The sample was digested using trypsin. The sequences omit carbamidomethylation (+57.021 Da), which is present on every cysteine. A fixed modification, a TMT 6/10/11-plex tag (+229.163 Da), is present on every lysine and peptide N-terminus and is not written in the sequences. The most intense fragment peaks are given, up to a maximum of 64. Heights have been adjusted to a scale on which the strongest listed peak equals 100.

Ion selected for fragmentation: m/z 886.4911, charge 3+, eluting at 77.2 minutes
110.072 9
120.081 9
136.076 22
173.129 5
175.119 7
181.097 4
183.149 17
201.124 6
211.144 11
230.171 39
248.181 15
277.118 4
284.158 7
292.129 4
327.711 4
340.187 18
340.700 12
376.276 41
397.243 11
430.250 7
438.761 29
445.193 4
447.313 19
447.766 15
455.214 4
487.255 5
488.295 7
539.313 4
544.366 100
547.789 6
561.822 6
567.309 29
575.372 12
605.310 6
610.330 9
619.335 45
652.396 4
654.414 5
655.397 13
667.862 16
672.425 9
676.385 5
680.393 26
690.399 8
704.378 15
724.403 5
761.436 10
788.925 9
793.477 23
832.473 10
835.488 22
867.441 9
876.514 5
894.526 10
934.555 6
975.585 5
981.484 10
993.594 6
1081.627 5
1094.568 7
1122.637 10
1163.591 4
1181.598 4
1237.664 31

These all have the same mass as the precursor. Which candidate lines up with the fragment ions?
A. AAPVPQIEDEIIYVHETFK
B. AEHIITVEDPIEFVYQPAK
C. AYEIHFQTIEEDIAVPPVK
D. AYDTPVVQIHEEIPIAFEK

Candidate B, AEHIITVEDPIEFVYQPAK.

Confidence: almost certain, 99%
Annotation:
ion	m/z
imm. H	110.07
imm. F	120.08
imm. Y	136.08
int. TV-CO	173.13
int. PI-CO	183.15
int. TV	201.12
int. PI	211.14
cleaved tag	230.17
int. EF	277.12
b3++	284.16
int. YQ	292.13
int. PIE	340.19
b4++	340.70
y1	376.28
b5++	397.24
b2	430.25
b6-H2O++	438.76
int. TVED	445.19
y2	447.31
b6++	447.77
int. EDPI	455.21
int. PIEF	487.26
b7-H2O++	488.30
a3	539.31
y3	544.37
b8++	561.82
b3	567.31
b9-H2O++	610.33
b9++	619.34
a4	652.40
y4-H2O	654.41
y4-NH3	655.40
b10++	667.86
y4	672.43
b4	680.39
b11++	724.40
b12++	788.93
b5	793.48
y5	835.49
b6-H2O	876.51
b6	894.53
y6	934.56
b7-H2O	975.59
b7	993.59
y7	1081.63
b8	1122.64
b9	1237.66